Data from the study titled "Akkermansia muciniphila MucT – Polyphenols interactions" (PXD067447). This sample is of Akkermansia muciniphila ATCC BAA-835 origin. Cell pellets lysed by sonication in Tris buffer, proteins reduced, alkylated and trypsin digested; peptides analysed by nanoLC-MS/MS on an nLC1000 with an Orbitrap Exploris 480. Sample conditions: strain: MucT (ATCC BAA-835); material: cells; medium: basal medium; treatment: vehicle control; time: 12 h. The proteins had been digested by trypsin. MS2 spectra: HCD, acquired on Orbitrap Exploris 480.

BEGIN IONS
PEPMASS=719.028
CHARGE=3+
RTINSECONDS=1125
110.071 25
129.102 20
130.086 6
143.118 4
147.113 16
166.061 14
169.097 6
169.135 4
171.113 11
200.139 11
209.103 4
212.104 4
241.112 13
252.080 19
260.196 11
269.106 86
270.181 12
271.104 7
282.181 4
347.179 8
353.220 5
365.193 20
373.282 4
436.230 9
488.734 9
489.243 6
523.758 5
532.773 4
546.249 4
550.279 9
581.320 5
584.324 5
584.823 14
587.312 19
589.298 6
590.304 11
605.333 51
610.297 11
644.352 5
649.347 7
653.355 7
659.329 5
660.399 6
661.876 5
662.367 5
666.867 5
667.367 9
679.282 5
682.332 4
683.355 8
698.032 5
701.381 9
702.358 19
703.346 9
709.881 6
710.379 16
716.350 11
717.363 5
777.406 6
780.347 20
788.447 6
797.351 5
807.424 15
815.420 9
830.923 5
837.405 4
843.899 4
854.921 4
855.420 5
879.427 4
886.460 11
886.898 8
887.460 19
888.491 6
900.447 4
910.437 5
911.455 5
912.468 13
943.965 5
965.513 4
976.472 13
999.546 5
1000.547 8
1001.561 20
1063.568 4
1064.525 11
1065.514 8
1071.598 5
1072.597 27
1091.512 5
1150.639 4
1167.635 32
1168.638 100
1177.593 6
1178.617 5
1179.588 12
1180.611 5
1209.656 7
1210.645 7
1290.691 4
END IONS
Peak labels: 110.071 immonium H, 780.347 y7, 912.468 y9-CH4SO, 976.472 y9, 270.181 b3, 1179.588 b11, 590.304 b11++, 171.113 b2, 716.350 y7-CH4SO, 815.420 y8-CH4SO, 488.734 y9++, 886.898 y16++, 659.329 y6-CH4SO, 1091.512 y10, 965.513 b9, 879.427 y8, 546.249 y10++, 143.118 a2, 837.405 b8
Leading candidate: VAVISHDDKVDPVGAC[+71.0371]VGM[+15.9949]R
Match confidence: 35%
Alternative assignments: anything else (prob. 65%)